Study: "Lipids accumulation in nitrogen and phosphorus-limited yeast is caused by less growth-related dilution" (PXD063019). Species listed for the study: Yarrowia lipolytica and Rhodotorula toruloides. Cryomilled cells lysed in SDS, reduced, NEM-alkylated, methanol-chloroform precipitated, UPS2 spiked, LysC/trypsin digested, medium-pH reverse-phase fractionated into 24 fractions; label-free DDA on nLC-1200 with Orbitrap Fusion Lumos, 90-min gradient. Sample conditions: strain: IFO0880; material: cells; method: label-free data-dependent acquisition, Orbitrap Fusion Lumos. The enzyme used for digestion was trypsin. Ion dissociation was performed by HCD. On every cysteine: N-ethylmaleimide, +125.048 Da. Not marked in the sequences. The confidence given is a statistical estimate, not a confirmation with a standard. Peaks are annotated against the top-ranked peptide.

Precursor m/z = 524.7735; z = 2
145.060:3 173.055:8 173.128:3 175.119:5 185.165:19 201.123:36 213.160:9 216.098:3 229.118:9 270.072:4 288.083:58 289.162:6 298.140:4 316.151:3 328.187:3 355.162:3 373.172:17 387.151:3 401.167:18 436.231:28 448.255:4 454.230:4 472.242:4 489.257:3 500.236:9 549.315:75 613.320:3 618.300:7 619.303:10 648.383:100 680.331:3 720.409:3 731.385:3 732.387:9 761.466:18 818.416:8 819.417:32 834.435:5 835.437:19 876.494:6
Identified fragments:
m/z 175.12: y1 +R
m/z 289.16: y2 +N
m/z 436.23: y3 +F
m/z 549.32: y4 +L
m/z 648.38: y5 +V
m/z 761.47: y6 +I
m/z 876.49: y7 +D
m/z 173.06: b2 +DG
m/z 288.08: b3 +D
m/z 401.17: b4 +I
m/z 500.24: b5 +V
m/z 613.32: b6 +L
m/z 270.07: b3-H2O
m/z 145.06: a2
m/z 373.17: a4
m/z 472.24: a5
m/z 185.17: internal IV-CO
m/z 213.16: internal IV
m/z 328.19: internal DIV
Proposed peptide: DGDIVLFNR
Reliability: 0.99
Modified residues: none; Calculated mass: 1047.5349 Da; Precursor error: -2.3 ppm; Matched intensity: 69%; Cleavages seen: 7 of 8
Likely co-fragmented peptide: DLSLEQWR (2+, m/z 523.77): b2 229.12, b3 316.15, y3 489.26, y4 618.30, y5 731.39, y6 818.42